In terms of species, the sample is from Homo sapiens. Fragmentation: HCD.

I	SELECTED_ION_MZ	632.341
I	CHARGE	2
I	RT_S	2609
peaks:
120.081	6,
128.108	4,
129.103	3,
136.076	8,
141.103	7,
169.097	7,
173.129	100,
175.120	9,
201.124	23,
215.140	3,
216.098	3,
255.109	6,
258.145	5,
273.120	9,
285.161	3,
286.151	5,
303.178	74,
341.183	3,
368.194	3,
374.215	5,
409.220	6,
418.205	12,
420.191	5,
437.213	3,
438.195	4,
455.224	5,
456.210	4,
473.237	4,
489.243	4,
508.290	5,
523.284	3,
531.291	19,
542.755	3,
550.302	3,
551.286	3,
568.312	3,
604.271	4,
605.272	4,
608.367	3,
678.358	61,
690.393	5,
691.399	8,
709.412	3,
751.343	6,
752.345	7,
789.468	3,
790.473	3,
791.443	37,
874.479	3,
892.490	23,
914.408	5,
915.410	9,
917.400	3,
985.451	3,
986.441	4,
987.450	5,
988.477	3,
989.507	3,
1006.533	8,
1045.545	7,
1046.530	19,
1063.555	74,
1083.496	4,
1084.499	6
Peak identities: [(173.129, "a2"), (303.178, "y2"), (1063.555, "y9"), (678.358, "y5"), (791.443, "y6"), (201.124, "b2"), (892.490, "y7"), (531.291, "y4"), (1046.530, "y9-17"), (418.205, "y3"), (175.120, "y1"), (273.120, "int GNT"), (1006.533, "y8"), (1045.545, "y9-18"), (255.109, "int GNT-18"), (120.081, "imm(F)"), (455.224, "b5-18"), (286.151, "y2-17"), (258.145, "b3"), (473.237, "b5"), (456.210, "b5-17"), (216.098, "int NT"), (989.507, "y8-17"), (568.312, "b6-18"), (215.140, "int TL"), (874.479, "y7-18")]
Sequences that fit:
  SIGNTLFIDQR [very high]
Cleavages seen: 9 of 10
Protein: Serpin A12 (SERPINA12, Q8IW75)
Position in protein: 133-143
Taxon: Homo sapiens
Order not shown by the fragments: S1-I2